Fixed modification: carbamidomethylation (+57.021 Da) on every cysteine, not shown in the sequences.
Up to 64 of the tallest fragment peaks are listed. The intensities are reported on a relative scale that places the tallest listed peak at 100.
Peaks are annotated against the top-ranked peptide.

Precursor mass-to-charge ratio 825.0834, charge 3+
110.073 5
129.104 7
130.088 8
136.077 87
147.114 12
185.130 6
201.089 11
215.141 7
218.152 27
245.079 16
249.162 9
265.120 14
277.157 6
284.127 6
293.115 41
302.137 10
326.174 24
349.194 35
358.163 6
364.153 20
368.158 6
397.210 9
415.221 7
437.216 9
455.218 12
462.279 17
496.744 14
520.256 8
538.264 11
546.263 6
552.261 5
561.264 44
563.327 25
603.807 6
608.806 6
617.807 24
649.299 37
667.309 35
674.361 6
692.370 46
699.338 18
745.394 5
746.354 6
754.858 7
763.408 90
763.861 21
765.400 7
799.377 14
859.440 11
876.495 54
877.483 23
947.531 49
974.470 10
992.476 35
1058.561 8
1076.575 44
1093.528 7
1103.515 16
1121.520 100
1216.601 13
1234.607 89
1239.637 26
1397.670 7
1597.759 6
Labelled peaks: 147.11 is y1 | 218.15 is y2 | 349.19 is y3 | 462.28 is y4 | 563.33 is y5 | 692.37 is y6 | 763.41 is y7 | 876.50 is y8 | 947.53 is y9 | 1076.58 is y10 | 1239.64 is y11 | 201.09 is b2 | 437.22 is b4 | 538.26 is b5 | 667.31 is b6 | 992.48 is b9 | 496.74 is b9^2 | 1121.52 is b10 | 561.26 is b10^2 | 1234.61 is b11 | 617.81 is b11^2 | 1397.67 is b12 | 699.34 is b12^2 | 763.86 is b13^2 | 1597.76 is b14 | 799.38 is b14^2 | 129.10 is y1-H2O | 130.09 is y1-NH3 | 674.36 is y6-H2O | 745.39 is y7-H2O | 1058.56 is y10-H2O | 520.26 is b5-H2O | 649.30 is b6-H2O | 746.35 is b7-H2O | 859.44 is b8-H2O | 974.47 is b9-H2O | 1103.52 is b10-H2O | 552.26 is b10-H2O^2 | 1216.60 is b11-H2O | 608.81 is b11-H2O^2 | 754.86 is b13-H2O^2 | 1093.53 is a10 | 185.13 is int AL | 215.14 is int TL | 245.08 is int DE | 249.16 is int LY-CO | 265.12 is int YE-CO | 277.16 is int LY | 284.13 is int AET-H2O | 293.12 is int YE | 302.14 is int AET | 326.17 is int PLD | 358.16 is int LDE | 364.15 is int YEA | 368.16 is int HTE | 415.22 is int LAET | 455.22 is int EPLD | 110.07 is Imm-H | 136.08 is Imm-Y
Call: EAVHTEPLDELYEALAETLMAK - high, 99%
Mods: none | Chemical formula: C109H173N25O38S | Monoisotopic mass: 2472.2094 Da | Precursor mass error: +7.7 ppm | Share of listed intensity explained: 96% | Backbone bonds with an ion: 17 of 21 | From protein: Protein-lysine N-methyltransferase EEF2KMT (EEF2KMT, Q96G04) | Measured neutral mass: 2472.228 Da

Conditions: In terms of species, the sample is from Homo sapiens. Fragmentation was carried out by HCD.